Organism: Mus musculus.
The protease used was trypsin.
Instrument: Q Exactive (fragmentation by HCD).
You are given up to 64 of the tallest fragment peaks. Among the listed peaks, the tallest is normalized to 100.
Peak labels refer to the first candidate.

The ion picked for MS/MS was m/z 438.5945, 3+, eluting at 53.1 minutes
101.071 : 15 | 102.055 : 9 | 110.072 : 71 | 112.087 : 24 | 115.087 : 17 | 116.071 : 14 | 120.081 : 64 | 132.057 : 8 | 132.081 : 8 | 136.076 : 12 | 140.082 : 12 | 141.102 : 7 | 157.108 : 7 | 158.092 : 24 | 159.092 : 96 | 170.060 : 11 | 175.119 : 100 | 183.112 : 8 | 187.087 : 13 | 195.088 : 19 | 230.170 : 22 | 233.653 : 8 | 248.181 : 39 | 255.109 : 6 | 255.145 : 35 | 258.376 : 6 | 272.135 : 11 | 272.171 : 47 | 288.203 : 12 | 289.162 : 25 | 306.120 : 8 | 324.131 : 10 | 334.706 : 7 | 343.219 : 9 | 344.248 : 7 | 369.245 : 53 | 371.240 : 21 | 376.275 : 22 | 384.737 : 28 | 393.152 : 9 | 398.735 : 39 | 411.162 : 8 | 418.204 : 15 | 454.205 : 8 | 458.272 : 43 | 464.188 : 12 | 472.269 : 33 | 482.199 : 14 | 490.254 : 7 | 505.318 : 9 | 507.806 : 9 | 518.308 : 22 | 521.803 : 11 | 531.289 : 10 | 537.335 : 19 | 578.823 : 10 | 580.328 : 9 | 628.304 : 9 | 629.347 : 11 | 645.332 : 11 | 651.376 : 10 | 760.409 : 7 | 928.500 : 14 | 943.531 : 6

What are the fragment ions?
101.071 = Q immonium; 112.087 = R-NH3 immonium; 120.081 = F immonium; 157.108 = y1-H2O; 158.092 = y1-NH3; 175.119 = y1; 230.170 = intact tag; 233.653 = b2-NH3++; 255.145 = y2-NH3; 272.171 = y2; 334.706 = b4++; 371.240 = y3; 398.735 = b5++; 472.269 = b6++; 518.308 = y4; 521.803 = b7++; 537.335 = b3-NH3; 651.376 = b4-NH3; 760.409 = y6; 928.500 = y8; 943.531 = b6

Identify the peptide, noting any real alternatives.
[+229.1629]-RPANQFVPR
Assignment confidence: 99%